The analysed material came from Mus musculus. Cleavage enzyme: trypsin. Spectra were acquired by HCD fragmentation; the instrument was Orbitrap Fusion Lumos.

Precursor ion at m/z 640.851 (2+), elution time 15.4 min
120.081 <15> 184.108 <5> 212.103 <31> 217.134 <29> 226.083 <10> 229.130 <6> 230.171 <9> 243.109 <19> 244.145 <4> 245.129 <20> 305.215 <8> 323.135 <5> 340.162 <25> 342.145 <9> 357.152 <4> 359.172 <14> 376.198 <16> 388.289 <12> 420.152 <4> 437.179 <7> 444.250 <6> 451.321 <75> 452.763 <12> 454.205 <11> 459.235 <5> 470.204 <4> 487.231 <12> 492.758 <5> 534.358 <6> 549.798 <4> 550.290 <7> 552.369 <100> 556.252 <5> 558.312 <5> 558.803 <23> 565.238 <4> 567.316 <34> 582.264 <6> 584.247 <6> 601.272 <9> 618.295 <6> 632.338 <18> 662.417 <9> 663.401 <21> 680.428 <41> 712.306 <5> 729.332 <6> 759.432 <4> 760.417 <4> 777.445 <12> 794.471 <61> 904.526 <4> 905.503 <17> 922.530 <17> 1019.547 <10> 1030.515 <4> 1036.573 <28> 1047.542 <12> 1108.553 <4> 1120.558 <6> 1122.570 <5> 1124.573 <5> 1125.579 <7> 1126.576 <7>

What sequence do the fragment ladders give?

The precursor m/z of 640.851 at charge 2+ translates to a neutral mass of 1279.687 Da.

y series read C-terminus first; origin at water plus a proton (19.018):
y1 451.321: +432.303 = K(+304.21)
y2 552.369: +101.048 = T
y3 680.428: +128.059 = Q
y4 794.471: +114.043 = N
y5 922.530: +128.059 = Q
y6 1036.573: +114.043 = N
End of the y ladder to MH+: 244.12 = perhaps F + P, or L/I + M (order unknown)

b series, reading in from the N-terminus, initial value a proton (1.007):
b2 245.129: +244.122 = perhaps F + P, or L/I + M (order unknown)
b3 359.172: +114.043 = N
b4 487.231: +128.059 = Q
b5 601.272: +114.041 = N
b6 729.332: +128.060 = Q
The whole peptide (MH+ - H2O) lies 533.35 above the last b ion, matching perhaps K(+304.21) + T (order unknown)

Putting the steps together: {244.122}NQNQTK(tmtpro). This is not a full sequence.

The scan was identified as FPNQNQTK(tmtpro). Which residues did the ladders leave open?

244.122 = FP (calculated 244.121)
Its calculated mass is 1279.685 Da, and the precursor gives 1279.687.

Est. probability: 0.99
Matched peaks:
ion	m/z
y1	451.321
y2	552.369
y3	680.428
y4	794.471
y5	922.530
y6	1036.573
y7(2+)	567.316
b2	245.129
b3	359.172
b4	487.231
b5	601.272
b6	729.332
y2-H2O	534.358
y3-H2O	662.417
y3-NH3	663.401
y4-NH3	777.445
y5-H2O	904.526
y5-NH3	905.503
y5-H2O(2+)	452.763
y6-NH3	1019.547
y7-H2O(2+)	558.312
y7-NH3(2+)	558.803
b3-NH3	342.145
b4-NH3	470.204
b5-NH3	584.247
b6-NH3	712.306
a2	217.134
a4	459.235
p-NH3(2+)	632.338
int. PN-CO	184.108
int. PN	212.103
int. NQ	243.109
int. PNQ	340.162
int. NQN	357.152
int. PNQN	454.205
int. PNQNQ	582.264
Imm-F	120.081
cleaved tag	305.215